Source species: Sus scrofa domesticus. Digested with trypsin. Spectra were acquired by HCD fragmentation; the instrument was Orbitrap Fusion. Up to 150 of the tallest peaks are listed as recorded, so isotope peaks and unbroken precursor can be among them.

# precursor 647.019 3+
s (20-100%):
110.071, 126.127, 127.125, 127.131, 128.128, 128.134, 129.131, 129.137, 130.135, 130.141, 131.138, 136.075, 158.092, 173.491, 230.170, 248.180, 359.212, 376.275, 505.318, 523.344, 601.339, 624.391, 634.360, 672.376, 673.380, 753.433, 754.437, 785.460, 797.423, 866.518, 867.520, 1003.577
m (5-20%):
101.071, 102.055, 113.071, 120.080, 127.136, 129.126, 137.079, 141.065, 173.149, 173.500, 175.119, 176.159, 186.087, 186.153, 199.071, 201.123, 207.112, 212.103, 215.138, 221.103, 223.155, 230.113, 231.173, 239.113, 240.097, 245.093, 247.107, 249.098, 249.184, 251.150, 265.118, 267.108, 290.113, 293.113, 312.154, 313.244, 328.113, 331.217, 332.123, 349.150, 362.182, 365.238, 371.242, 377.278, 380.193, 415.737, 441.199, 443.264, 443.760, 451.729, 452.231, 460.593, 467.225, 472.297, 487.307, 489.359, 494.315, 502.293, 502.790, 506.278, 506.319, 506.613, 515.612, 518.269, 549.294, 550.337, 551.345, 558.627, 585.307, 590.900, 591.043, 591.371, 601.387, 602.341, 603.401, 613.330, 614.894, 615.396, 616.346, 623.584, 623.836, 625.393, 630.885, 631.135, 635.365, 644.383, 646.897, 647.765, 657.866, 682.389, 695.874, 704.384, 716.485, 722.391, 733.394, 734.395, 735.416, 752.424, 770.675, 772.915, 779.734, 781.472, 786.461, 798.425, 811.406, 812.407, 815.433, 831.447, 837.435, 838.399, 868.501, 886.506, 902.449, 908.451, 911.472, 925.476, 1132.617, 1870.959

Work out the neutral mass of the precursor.
That works out to 1938.035 Da: (m/z − 1.00728) × 3.

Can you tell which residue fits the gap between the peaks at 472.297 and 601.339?
gap=129.042; residue=glutamate (E); residue mass=129.043

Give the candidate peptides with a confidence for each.
[+229.1629]-EIEALTQQYEEK[+229.1629]
Confidence: very high

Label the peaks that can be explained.
y1 at 376.28, y2 at 505.32, y3 at 634.36, y4 at 797.42, y5 at 925.48, b1 at 359.21, b2 at 472.30, b3 at 601.34, b4 at 672.38, b5 at 785.46, b6 at 886.51, y2-H2O at 487.31, y3-H2O at 616.35, y5-NH3 at 908.45, y6-H2O 2+ at 518.27, b6-H2O at 868.50, a1 at 331.22, a4 at 644.38, immonium Q at 101.07, immonium E at 102.06, immonium Y at 136.08, cleaved tag at 230.17, tag reporter at 126.13, tag reporter at 127.13, tag reporter at 127.13, tag reporter at 127.14, tag reporter at 128.13, tag reporter at 128.13, tag reporter at 129.13, tag reporter at 129.13, tag reporter at 129.14, tag reporter at 130.14, tag reporter at 130.14, tag reporter at 131.14, immonium Y 13C at 137.08, cleaved tag 13C at 231.17, y1 13C at 377.28, y2 13C at 506.32, b3 13C at 602.34, y3 13C at 635.37, b4 13C at 673.38, b5 13C at 786.46, y4 13C at 798.43

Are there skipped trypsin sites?
Missed cleavages: none.

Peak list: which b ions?
b1, b2, b3, b4, b5 and b6.

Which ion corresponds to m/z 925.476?
m/z 925.476 corresponds to y5, i.e. the last 5 residues (QYEEK), charge 1+.